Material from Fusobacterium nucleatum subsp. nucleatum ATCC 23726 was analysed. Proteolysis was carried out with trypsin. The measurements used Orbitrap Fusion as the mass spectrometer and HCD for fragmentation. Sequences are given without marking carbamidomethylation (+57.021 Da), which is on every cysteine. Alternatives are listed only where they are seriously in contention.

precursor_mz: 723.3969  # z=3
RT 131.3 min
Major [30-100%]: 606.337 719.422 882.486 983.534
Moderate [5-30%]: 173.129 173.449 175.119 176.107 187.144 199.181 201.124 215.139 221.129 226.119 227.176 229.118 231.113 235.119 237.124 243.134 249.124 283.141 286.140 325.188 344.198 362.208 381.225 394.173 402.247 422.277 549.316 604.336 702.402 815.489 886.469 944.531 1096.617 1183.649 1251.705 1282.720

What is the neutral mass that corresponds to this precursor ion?
With 1.00728 as the proton mass, (m/z − 1.00728) × 3 = 2167.169 Da.

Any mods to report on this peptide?
No, none.

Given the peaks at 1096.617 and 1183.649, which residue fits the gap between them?
The residue mass of serine (S) is 87.032, which matches the gap of 87.032.

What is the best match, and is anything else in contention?
1. FTLLEGPQVSITYLGFNLR | 99%

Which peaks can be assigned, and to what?
internal-SI-28 (173.129) | y1 (175.119) | internal-TL-28 (187.144) | internal-LL-28 (199.181) | internal-SI (201.124) | internal-TL (215.139) | a2 (221.129) | internal-PQ (226.119) | internal-LL (227.176) | b2-18 (231.113) | internal-LE (243.134) | b2 (249.124) | internal-GPQ (283.141) | internal-PQV (325.188) | b3-18 (344.198) | b3 (362.208) | y3 (402.247) | y4 (549.316) | b5 (604.336) | y5 (606.337) | y6 (719.422) | y7 (882.486) | b8 (886.469) | y8 (983.534) | y9 (1096.617) | y10 (1183.649) | y11 (1282.720)

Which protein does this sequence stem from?
ABC transporter, substrate-binding protein, family 5 (oppA3, D5RBV3), residues 263 to 281.

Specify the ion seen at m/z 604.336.
The peak at m/z 604.336 is the ion b5, which here means the first 5 residues (FTLLE), charge 1+.

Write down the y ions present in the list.
y1, y3, y4, y5, y6, y7, y8, y9, y10 and y11.

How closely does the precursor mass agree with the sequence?
Calculated m/z 723.3965 implies an error of +0.5 ppm.